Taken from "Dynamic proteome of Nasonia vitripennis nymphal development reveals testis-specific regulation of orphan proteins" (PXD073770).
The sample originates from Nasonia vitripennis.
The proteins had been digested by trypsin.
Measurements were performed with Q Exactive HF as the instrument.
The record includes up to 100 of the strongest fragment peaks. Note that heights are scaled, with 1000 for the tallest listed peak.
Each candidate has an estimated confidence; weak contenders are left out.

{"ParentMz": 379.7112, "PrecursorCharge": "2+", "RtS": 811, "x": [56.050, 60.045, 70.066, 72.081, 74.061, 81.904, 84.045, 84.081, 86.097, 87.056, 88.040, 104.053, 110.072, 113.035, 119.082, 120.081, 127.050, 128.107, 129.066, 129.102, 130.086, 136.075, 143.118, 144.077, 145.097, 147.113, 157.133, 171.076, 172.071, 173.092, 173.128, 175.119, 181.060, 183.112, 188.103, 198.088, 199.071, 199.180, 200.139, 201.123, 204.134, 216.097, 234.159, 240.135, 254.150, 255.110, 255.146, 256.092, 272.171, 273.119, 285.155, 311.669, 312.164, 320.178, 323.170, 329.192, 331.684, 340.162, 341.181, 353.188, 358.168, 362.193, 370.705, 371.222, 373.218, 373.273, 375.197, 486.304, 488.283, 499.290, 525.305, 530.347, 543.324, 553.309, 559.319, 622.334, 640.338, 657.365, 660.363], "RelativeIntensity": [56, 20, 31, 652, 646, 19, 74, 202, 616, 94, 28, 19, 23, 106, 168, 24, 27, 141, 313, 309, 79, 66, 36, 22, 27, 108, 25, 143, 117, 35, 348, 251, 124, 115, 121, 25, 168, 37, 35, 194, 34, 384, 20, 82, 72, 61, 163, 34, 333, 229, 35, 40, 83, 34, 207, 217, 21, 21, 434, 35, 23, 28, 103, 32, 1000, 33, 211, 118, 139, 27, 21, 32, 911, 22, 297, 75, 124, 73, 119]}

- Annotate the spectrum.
  175.119,y1 +R
272.171,y2 +P
373.218,y3 +T
486.304,y4 +I
543.324,y5 +G
657.365,y6 +N
216.097,b2 +TN
273.119,b3 +G
255.146,y2-NH3
640.338,y6-NH3
320.178,y6-H2O²⁺
198.088,b2-H2O
199.071,b2-NH3
255.110,b3-H2O
256.092,b3-NH3
74.061,a1
188.103,a2
370.705,prec-H2O²⁺
144.077,internal NG-CO
172.071,internal NG
285.155,internal NGI
70.066,imm. P
86.097,imm. L/I
87.056,imm. N

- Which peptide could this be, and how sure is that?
  TNGITPR
How sure: secure, 99%
Alternative assignments: nothing close

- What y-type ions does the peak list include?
  y1, y2, y3, y4, y5 and y6.

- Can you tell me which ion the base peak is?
  The ion observed at m/z 373.218 is y3. It represents the last 3 residues (TPR), charge 1+.

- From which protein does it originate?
  Glycogen phosphorylase, muscle form (PYGM, P00489, Oryctolagus cuniculus), residues 484 to 490; number of other genes with the same peptide: 1.